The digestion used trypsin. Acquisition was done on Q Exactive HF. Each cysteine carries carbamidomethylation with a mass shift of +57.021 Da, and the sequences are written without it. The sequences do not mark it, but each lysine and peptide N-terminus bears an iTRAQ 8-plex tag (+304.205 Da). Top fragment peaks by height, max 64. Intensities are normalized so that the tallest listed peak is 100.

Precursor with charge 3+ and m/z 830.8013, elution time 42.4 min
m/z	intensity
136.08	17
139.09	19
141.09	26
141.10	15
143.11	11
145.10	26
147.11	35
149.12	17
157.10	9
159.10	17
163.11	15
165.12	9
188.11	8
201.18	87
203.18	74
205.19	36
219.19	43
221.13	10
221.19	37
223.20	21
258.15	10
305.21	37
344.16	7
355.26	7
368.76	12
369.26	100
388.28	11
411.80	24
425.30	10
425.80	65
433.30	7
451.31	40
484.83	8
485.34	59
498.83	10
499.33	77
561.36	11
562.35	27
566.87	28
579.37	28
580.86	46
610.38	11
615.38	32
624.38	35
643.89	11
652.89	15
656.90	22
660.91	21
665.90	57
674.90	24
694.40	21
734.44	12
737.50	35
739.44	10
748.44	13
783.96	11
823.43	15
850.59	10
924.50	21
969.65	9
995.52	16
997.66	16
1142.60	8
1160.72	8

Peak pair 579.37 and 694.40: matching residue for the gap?
Observed difference: 115.03. Matching residue: aspartate (D). Residue mass: 115.03.

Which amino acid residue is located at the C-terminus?
K, that is, lysine.

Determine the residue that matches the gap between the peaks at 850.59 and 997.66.
The two peaks differ by 147.07; this matches phenylalanine (F), residue mass 147.07.

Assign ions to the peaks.
369.26,b1^2+
499.33,b3^2+
425.80,b2^2+
665.90,b6-18^2+
580.86,b4^2+
451.31,y1
305.21,cleaved tag
624.38,b5^2+
737.50,b1
615.38,b5-18^2+
579.37,y2
562.35,y2-17
674.90,b6^2+
924.50,y5
694.40,y3
136.08,imm Y
995.52,y6
997.66,b3
823.43,y4
748.44,b7^2+
561.36,y2-18
783.96,b8^2+
739.44,b7-18^2+
850.59,b2
969.65,a3
1142.60,y7
1160.72,b4
433.30,y1-18

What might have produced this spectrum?
KLFYSTFATEDQK - 99%

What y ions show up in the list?
y1, y2, y3, y4, y5, y6 and y7.